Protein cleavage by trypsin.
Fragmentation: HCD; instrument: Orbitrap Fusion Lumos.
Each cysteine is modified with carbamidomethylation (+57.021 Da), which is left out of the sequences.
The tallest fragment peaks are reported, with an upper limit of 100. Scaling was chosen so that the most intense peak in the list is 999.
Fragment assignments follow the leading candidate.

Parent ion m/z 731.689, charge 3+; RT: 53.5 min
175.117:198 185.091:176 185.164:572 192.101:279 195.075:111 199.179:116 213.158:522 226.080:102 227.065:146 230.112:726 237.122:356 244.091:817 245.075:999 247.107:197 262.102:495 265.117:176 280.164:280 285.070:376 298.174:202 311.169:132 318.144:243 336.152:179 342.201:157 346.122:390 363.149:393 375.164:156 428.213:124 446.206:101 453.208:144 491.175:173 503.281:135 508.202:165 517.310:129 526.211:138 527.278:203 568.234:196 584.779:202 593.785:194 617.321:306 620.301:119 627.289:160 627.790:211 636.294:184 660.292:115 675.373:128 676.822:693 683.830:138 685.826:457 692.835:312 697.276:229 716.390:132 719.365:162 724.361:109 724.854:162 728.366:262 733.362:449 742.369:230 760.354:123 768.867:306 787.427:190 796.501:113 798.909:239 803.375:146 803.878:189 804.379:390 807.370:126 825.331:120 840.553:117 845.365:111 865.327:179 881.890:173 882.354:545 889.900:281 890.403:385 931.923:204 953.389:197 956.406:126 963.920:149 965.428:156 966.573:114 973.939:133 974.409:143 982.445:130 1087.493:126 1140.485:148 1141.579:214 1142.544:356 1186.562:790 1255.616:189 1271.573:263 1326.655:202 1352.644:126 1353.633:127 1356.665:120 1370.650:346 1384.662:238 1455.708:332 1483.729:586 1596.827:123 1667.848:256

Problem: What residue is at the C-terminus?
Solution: That is aspartate (D).

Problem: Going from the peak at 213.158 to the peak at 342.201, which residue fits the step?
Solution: That is a gap of 129.043, so it matches glutamate (E) (residue mass 129.043).

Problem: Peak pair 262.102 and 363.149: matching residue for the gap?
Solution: That is a gap of 101.047, so it matches threonine (T) (residue mass 101.048).

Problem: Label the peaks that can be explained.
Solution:
262.102 y2
363.149 y3
526.211 y4
213.158 b2
342.201 b3
527.278 b5
1186.562 b11
593.785 b11++
1370.650 b13
685.826 b13++
1483.729 b14
742.369 b14++
1596.827 b15
798.909 b15++
1667.848 b16
244.091 y2-H2O
245.075 y2-NH3
346.122 y3-NH3
508.202 y4-H2O
982.445 y18-NH3++
584.779 b11-H2O++
1352.644 b13-H2O
676.822 b13-H2O++
733.362 b14-H2O++
185.164 a2
280.164 internal PSI-H2O
298.174 internal PSI
318.144 internal AYT-H2O
336.152 internal AYT
428.213 internal LENA

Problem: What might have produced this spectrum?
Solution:
1. VLENAEGDRTTPSIIAYTQD: 99%

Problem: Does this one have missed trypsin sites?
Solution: Count: 1. Location: after R9.

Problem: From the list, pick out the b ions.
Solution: b2, b3, b5, b11, b13, b14, b15 and b16.

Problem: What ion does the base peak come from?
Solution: At m/z 245.075: y2-NH3, corresponding to the last 2 residues (QD), charge 1+ after loss of ammonia.